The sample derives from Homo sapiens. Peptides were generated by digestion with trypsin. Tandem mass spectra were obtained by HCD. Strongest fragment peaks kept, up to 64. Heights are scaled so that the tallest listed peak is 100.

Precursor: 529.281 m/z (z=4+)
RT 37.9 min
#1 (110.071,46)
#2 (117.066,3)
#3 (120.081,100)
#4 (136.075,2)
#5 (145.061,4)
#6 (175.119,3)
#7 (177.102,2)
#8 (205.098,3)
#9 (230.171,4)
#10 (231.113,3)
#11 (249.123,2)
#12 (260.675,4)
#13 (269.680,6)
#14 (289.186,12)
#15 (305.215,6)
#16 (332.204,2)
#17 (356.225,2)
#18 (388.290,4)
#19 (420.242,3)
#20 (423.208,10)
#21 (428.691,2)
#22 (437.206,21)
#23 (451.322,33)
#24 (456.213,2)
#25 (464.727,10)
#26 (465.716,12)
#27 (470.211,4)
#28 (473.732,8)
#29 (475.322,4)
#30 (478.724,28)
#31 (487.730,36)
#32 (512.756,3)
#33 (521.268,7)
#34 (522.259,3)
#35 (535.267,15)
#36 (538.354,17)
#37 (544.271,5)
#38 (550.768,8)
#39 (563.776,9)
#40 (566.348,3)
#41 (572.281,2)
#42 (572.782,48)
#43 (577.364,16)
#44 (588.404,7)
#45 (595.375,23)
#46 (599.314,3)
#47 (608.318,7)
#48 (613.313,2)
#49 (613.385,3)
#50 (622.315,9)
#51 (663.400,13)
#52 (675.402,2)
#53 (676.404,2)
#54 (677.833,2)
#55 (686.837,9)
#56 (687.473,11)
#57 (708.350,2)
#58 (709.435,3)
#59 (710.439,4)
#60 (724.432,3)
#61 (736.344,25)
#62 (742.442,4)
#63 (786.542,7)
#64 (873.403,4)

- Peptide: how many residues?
  It contains 14 residues.

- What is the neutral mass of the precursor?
  2113.095 Da, obtained as 4 × (m/z − 1.00728).

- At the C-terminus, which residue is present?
  That is lysine (K).

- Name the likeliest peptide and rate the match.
  (tmtpro)-DDSNHTIGVEFGSK(tmtpro) (0.99)

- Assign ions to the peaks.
  120.08 (imm. F) | 572.78 (b8++) | 110.07 (imm. H) | 487.73 (b6++) | 451.32 (y1) | 478.72 (b6-H2O++) | 736.34 (b4) | 595.38 (y3) | 437.21 (b5++) | 538.35 (y2) | 577.36 (y3-H2O) | 535.27 (b2) | 289.19 (y3-H2O++) | 686.84 (b10++) | 622.32 (b9++) | 563.78 (b8-H2O++) | 305.22 (tag ion) | 269.68 (y2++) | 544.27 (b7++) | 260.68 (y2-H2O++) | 742.44 (y4) | 873.40 (b5) | 145.06 (int GS) | 724.43 (y4-H2O) | 117.07 (int GS-CO) | 205.10 (int FG) | 420.24 (b1) | 428.69 (b5-NH3++) | 177.10 (int FG-CO) | 708.35 (a4) | 677.83 (b10-H2O++) | 613.31 (b9-H2O++)